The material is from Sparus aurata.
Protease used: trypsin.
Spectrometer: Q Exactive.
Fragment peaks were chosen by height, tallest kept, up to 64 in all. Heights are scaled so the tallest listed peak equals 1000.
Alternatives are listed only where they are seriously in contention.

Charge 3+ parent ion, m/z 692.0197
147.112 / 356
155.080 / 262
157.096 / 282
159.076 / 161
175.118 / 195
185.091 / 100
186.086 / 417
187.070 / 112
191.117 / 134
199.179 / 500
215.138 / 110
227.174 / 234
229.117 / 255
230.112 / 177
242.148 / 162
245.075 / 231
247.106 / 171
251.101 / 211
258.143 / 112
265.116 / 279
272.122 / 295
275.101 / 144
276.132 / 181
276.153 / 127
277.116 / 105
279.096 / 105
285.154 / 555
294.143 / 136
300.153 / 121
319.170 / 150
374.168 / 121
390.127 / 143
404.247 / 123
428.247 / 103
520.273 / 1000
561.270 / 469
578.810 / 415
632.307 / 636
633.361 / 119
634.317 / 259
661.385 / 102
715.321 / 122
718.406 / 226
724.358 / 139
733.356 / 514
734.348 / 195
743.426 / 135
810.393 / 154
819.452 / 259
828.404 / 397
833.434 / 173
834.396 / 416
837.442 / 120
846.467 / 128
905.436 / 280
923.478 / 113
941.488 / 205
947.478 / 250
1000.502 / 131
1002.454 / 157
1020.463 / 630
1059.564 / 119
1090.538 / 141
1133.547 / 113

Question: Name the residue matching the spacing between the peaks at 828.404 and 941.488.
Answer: The spacing of 113.084 matches leucine or isoleucine (L/I), whose residue mass is 113.084.

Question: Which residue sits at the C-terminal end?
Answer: Arginine [R].

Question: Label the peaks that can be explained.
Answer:
- 175.118: y1
- 199.179: a2
- 227.174: b2
- 300.153: int GEI
- 319.170: y3
- 561.270: y5
- 632.307: y6
- 733.356: y7
- 810.393: b8-H2O
- 828.404: b8
- 834.396: y8
- 905.436: y9
- 923.478: b9-H2O
- 941.488: b9
- 1002.454: y10-H2O
- 1020.463: y10
- 1133.547: y11

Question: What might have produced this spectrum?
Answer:
1. LLTQADGEIIDATTANQGSR (confident)

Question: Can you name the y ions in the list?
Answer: y1, y3, y5, y6, y7, y8, y9, y10 and y11.

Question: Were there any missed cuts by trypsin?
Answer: No missed sites.

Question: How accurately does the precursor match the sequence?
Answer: The expected m/z is 692.0186, making the error +1.7 ppm.

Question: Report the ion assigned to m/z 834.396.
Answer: At m/z 834.396 the ion is y8, which denotes the last 8 residues (TTANQGSR), charge 1+.